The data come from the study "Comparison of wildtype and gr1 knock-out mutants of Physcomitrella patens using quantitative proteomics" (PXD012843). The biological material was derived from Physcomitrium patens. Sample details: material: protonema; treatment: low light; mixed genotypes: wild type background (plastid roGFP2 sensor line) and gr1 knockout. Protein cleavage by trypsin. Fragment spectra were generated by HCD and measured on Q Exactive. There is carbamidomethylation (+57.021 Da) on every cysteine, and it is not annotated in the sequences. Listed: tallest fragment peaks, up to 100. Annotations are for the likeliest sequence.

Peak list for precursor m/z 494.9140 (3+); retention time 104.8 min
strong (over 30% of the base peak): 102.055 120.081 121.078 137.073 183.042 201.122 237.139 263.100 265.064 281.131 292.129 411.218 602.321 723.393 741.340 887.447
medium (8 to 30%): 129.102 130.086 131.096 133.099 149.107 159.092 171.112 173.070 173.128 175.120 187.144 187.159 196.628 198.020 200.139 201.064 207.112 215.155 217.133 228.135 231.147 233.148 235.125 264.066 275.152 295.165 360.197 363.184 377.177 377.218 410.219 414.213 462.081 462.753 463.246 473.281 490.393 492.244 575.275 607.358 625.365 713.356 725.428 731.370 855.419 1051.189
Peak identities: [(175.120, "y1 +R"), (360.197, "y3 +AN"), (473.281, "y4 +I"), (602.321, "y5 +E"), (731.370, "y6 +E"), (377.218, "b3 +KTF"), (492.244, "b4 +D"), (713.356, "y6-H2O"), (414.213, "y7-NH3++"), (102.055, "immonium E"), (120.081, "immonium F")]
Assignment: KTFDM(ox)IEEIANR
Estimated confidence: 99%
Alternative assignments: n/a
Monoisotopic mass: 1481.7184 Da; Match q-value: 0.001